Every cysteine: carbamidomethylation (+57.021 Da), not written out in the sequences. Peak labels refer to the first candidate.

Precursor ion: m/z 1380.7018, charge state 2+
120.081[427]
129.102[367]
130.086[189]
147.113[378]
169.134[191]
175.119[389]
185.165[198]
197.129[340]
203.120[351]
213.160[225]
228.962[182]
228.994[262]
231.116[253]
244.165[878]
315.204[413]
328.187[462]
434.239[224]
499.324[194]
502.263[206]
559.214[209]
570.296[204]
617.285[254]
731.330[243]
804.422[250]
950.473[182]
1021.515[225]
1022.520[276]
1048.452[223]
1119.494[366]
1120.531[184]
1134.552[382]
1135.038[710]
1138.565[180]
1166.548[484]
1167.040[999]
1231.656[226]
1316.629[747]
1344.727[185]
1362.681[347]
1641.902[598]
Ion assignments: 147.113 -> y(1) +K | 244.165 -> y(2) +P | 315.204 -> y(3) +A | 499.324 -> y(5) +AI | 1231.656 -> y(11) | 1344.727 -> y(12) +I | 1641.902 -> y(15) +PSI | 1048.452 -> b(9) | 1119.494 -> b(10) +A | 1167.040 -> b(21)++ | 129.102 -> y(1)-H2O | 130.086 -> y(1)-NH3 | 120.081 -> immonium F
Best hit: EIFDDADKNAPSIIFIDEIDAIAPK (90%)
Molecular formula: C125H194N28O42
Calculated monoisotopic mass: 2759.3905 Da
Precursor error: -0.5 ppm
Explained intensity: 40%
Bonds covered: 9 of 24
Neutral mass: 2759.389 Da

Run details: Sample conditions: organism: Metallosphaera javensis; material: whole cells; treatment: none (host monoculture). Digested with trypsin. The measurements used Orbitrap Exploris 480 as the mass spectrometer and HCD for fragmentation.